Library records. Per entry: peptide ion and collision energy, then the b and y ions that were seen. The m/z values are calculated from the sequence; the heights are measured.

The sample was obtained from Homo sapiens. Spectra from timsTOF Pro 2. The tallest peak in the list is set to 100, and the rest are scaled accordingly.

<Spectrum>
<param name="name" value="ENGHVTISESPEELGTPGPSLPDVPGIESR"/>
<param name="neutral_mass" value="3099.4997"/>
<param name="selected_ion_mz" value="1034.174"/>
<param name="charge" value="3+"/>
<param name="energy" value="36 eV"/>
<mz>485.254 658.352 710.875 751.373 757.420 761.399 761.855 789.910 838.405 840.889 969.500 1054.480 1067.537 1222.085 1266.669 1323.690 1420.743</mz>
<RelativeIntensity>100 76 80 40 61 71 96 46 20 54 55 70 21 97 56 39 22</RelativeIntensity>
<ion>"y(9)^2" "y(6)" "y(14)^2" "b(7)" "y(7)" "y(15)^2" "b(14)^2" "y(16)^2" "b(8)" "b(16)^2" "y(9)" "b(10)" "y(21)^2" "b(24)^2" "y(12)" "y(13)" "y(14)"</ion>
</Spectrum>

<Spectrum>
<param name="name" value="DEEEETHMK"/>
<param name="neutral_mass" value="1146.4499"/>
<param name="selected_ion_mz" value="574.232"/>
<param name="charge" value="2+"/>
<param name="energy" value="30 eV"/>
<mz>245.077 278.153 374.119 415.212 503.162 516.260 632.205 645.302 774.345 870.311 903.388 1001.352</mz>
<RelativeIntensity>13 54 25 59 33 25 37 67 56 15 100 25</RelativeIntensity>
<ion>"b(2)" "y(2)" "b(3)" "y(3)" "b(4)" "y(4)" "b(5)" "y(5)" "y(6)" "b(7)" "y(7)" "b(8)"</ion>
</Spectrum>

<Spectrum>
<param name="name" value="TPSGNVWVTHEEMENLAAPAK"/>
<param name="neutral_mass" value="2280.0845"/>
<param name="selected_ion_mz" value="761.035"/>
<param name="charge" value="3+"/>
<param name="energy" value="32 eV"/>
<mz>315.203 386.240 604.788 669.310 720.843 770.377 799.351 813.446 863.417 912.915 944.487 983.952 998.483 1041.999 1073.530 1202.572</mz>
<RelativeIntensity>21 40 51 100 37 30 26 21 67 6 57 50 31 49 15 15</RelativeIntensity>
<ion>"y(3)" "y(4)" "b(11)^2" "b(12)^2" "y(13)^2" "y(14)^2" "b(14)^2" "y(8)" "y(15)^2" "b(16)^2" "y(9)" "b(18)^2" "y(18)^2" "y(19)^2" "y(10)" "y(11)"</ion>
</Spectrum>

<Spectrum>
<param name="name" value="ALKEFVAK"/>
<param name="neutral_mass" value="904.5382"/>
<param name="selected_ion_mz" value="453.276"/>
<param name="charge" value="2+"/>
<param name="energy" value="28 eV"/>
<mz>218.150 317.218 442.266 464.287 589.334 593.329 688.403 721.424 759.440 834.508</mz>
<RelativeIntensity>7 19 23 40 20 94 33 100 14 13</RelativeIntensity>
<ion>"y(2)" "y(3)" "b(4)" "y(4)" "b(5)" "y(5)" "b(6)" "y(6)" "b(7)" "y(7)"</ion>
</Spectrum>

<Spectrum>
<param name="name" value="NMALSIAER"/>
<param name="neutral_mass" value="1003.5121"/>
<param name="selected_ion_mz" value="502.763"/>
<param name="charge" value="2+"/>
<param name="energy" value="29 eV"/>
<mz>246.091 304.162 317.128 375.199 430.212 488.283 517.244 575.315 630.328 688.399 759.436 830.408 890.476</mz>
<RelativeIntensity>9 9 13 19 6 14 4 38 5 43 100 5 5</RelativeIntensity>
<ion>"b(2)" "y(2)" "b(3)" "y(3)" "b(4)" "y(4)" "b(5)" "y(5)" "b(6)" "y(6)" "y(7)" "b(8)" "y(8)"</ion>
</Spectrum>

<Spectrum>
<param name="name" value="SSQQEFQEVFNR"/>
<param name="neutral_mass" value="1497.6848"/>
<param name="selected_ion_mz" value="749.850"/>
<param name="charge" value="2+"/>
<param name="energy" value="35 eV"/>
<mz>431.188 436.230 535.299 560.231 664.341 707.299 792.400 835.358 939.468 964.401 1063.469 1068.511 1196.569</mz>
<RelativeIntensity>73 66 42 100 73 65 57 47 80 9 27 36 38</RelativeIntensity>
<ion>"b(4)" "y(3)" "y(4)" "b(5)" "y(5)" "b(6)" "y(6)" "b(7)" "y(7)" "b(8)" "b(9)" "y(8)" "y(9)"</ion>
</Spectrum>

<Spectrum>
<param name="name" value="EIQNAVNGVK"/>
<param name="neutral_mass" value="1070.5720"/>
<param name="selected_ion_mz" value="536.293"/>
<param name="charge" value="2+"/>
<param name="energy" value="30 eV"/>
<mz>243.134 303.203 371.193 417.246 485.235 516.314 556.273 587.351 655.341 701.394 826.405 829.453 925.474 942.537</mz>
<RelativeIntensity>23 17 14 39 13 30 8 57 23 87 13 100 3 8</RelativeIntensity>
<ion>"b(2)" "y(3)" "b(3)" "y(4)" "b(4)" "y(5)" "b(5)" "y(6)" "b(6)" "y(7)" "b(8)" "y(8)" "b(9)" "y(9)"</ion>
</Spectrum>